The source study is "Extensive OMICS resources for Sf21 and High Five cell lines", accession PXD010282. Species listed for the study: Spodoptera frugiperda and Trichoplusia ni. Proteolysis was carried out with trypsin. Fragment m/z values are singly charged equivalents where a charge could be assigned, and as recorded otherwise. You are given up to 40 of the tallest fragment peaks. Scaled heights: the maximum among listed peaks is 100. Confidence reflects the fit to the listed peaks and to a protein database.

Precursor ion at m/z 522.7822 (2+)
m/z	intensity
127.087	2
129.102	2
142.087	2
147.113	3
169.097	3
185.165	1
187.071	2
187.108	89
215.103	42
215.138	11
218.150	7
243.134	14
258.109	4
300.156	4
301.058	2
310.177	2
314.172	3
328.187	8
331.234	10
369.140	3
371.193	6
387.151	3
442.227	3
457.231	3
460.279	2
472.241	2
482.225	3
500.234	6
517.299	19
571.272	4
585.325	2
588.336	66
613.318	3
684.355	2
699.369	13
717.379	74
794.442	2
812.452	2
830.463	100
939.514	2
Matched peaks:
y1-H2O 129.102
y1 147.113
internal GE 187.071
a2 187.108
b2 215.103
internal LE-CO 215.138
y2 218.150
internal LE 243.134
internal EAG 258.109
internal GEL 300.156
b3-H2O 310.177
internal LEA 314.172
b3 328.187
y3 331.234
internal LEAG 371.193
internal EAGE 387.151
b4 457.231
y4 460.279
y5 517.299
y6 588.336
y7-H2O 699.369
y7 717.379
y8-H2O 812.452
y8 830.463
Match: DVLEAGELAK (very strong)
PTMs: none
Chemical formula: C45H77N11O17
Calculated mass: 1043.5499 Da
Matched intensity: 92%
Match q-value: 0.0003
Neutral mass: 1043.550 Da